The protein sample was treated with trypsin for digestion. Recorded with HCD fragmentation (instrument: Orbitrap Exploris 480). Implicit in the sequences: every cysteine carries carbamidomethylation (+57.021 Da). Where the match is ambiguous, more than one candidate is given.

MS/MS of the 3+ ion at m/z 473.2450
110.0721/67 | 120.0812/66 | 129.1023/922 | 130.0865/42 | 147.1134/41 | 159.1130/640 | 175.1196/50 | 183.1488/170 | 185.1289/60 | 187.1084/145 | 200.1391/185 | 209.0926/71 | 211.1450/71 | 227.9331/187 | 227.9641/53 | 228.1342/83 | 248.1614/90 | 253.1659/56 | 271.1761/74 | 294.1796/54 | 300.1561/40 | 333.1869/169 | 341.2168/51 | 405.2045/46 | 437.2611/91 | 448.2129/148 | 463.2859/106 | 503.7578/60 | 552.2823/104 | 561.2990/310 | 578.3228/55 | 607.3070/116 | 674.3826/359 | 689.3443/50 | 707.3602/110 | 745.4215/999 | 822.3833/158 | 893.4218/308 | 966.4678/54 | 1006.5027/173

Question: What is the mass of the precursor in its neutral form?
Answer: 1416.713 Da; that is (m/z − 1.00728) times 3.

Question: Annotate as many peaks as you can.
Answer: 147.1134 (y1 +K); 248.1614 (y2 +T); 463.2859 (y4 +SK); 578.3228 (y5 +D); 707.3602 (y6 +E); 822.3833 (y7 +D); 893.4218 (y8 +A); 1006.5027 (y9 +L); 503.7578 (y9++); 552.2823 (y10++ +P); 187.1084 (b2 +SV); 129.1023 (y1-H2O); 130.0865 (y1-NH3); 561.2990 (y5-NH3); 689.3443 (y6-H2O); 607.3070 (y11-H2O++); 159.1130 (a2); 300.1561 (internal-LAD)

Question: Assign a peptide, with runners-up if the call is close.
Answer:
1) SVQPLADEDSKTK: 0.99

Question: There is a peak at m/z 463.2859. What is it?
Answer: Assignment for m/z 463.2859: y4, i.e. the last 4 residues (SKTK), charge 1+.

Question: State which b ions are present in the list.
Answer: b2.